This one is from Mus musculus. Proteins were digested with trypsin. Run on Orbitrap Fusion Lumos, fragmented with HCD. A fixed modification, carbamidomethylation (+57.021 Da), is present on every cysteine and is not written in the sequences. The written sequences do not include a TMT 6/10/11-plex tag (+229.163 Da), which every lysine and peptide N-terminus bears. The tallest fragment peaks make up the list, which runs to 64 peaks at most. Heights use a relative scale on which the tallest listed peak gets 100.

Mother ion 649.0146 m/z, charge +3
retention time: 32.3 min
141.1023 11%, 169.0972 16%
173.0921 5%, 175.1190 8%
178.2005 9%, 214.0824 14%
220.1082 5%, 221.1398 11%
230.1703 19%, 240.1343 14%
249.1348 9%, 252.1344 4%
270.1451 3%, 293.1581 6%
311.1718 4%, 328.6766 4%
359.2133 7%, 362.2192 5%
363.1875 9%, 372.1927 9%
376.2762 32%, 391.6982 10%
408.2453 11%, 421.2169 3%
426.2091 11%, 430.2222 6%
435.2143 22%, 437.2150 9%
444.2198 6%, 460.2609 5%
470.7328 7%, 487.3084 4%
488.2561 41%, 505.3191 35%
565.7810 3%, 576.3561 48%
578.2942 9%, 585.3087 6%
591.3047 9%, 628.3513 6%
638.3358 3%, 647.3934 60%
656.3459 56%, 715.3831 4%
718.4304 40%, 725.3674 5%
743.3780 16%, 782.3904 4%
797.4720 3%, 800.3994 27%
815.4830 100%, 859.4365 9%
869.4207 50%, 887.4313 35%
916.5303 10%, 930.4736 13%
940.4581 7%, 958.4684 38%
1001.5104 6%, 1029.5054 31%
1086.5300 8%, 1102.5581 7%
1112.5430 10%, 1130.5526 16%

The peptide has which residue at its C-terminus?
Lysine (K).

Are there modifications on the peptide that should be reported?
No, there is none to report.

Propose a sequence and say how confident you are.
EEPASGSAATPAAAEK
Probability: 0.99
Next best: none in contention

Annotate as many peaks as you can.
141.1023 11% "internal PA-CO", 169.0972 16% "internal PA"
173.0921 5% "internal AT", 175.1190 8% "unassigned"
178.2005 9% "unassigned", 214.0824 14% "unassigned"
220.1082 5% "unassigned", 221.1398 11% "unassigned"
230.1703 19% "tag ion", 240.1343 14% "internal PAA"
249.1348 9% "unassigned", 252.1344 4% "internal ATP-H2O"
270.1451 3% "internal ATP", 293.1581 6% "unassigned"
311.1718 4% "internal PAAA", 328.6766 4% "unassigned"
359.2133 7% "b(1)+", 362.2192 5% "unassigned"
363.1875 9% "unassigned", 372.1927 9% "unassigned"
376.2762 32% "y(1)+", 391.6982 10% "unassigned"
408.2453 11% "y(6)++", 421.2169 3% "unassigned"
426.2091 11% "unassigned", 430.2222 6% "unassigned"
435.2143 22% "unassigned", 437.2150 9% "unassigned"
444.2198 6% "unassigned", 460.2609 5% "a(2)+"
470.7328 7% "unassigned", 487.3084 4% "y(2)-H2O+"
488.2561 41% "b(2)+", 505.3191 35% "y(2)+"
565.7810 3% "unassigned", 576.3561 48% "y(3)+"
578.2942 9% "unassigned", 585.3087 6% "b(3)+"
591.3047 9% "unassigned", 628.3513 6% "a(4)+"
638.3358 3% "b(4)-H2O+", 647.3934 60% "y(4)+"
656.3459 56% "b(4)+", 715.3831 4% "a(5)+"
718.4304 40% "y(5)+", 725.3674 5% "b(5)-H2O+"
743.3780 16% "b(5)+", 782.3904 4% "b(6)-H2O+"
797.4720 3% "y(6)-H2O+", 800.3994 27% "b(6)+"
815.4830 100% "y(6)+", 859.4365 9% "a(7)+"
869.4207 50% "b(7)-H2O+", 887.4313 35% "b(7)+"
916.5303 10% "y(7)+", 930.4736 13% "a(8)+"
940.4581 7% "b(8)-H2O+", 958.4684 38% "b(8)+"
1001.5104 6% "a(9)+", 1029.5054 31% "b(9)+"
1086.5300 8% "unassigned", 1102.5581 7% "a(10)+"
1112.5430 10% "b(10)-H2O+", 1130.5526 16% "b(10)+"